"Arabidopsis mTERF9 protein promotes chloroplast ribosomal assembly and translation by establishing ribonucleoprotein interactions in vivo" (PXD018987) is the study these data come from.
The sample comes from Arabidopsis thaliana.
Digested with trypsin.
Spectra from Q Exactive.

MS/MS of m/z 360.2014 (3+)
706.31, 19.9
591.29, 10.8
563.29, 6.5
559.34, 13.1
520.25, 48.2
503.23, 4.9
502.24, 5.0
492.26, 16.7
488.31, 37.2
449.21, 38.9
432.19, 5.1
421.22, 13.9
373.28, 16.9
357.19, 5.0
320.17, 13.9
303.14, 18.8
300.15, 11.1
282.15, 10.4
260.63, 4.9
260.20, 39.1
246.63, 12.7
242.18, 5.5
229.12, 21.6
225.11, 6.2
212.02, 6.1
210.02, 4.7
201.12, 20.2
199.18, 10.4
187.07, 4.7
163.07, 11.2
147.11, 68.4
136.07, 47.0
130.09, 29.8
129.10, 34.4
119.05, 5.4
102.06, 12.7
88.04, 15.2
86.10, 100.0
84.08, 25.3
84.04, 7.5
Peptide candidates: {"YREAADLIK": 0.99}
Mods: none
Molecular formula: C48H79N13O15
Monoisotopic mass: 1077.5819 Da
Explained intensity: 92%
Backbone bonds with an ion: 7 of 8
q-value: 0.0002
Stretches of unproven order: Y1-R2
Ions assigned:
86.10,imm(L/I)
147.11,y1
520.25,b4
136.07,imm(Y)
260.20,y2
449.21,b3
488.31,y4
129.10,y1-H2O
130.09,y1-NH3
84.08,imm(K-NH3)
229.12,int DL
201.12,int DL-CO
706.31,b6
303.14,b2-NH3
373.28,y3
492.26,a4
88.04,imm(D)
320.17,b2
421.22,a3
559.34,y5
102.06,imm(E)
300.15,int ADL
591.29,b5
84.04,imm(E-H2O)
563.29,a5
225.11,b3^2+
242.18,y2-H2O
432.19,b3-NH3
502.24,b4-H2O
357.19,int REA
260.63,b4^2+
503.23,b4-NH3
187.07,int AD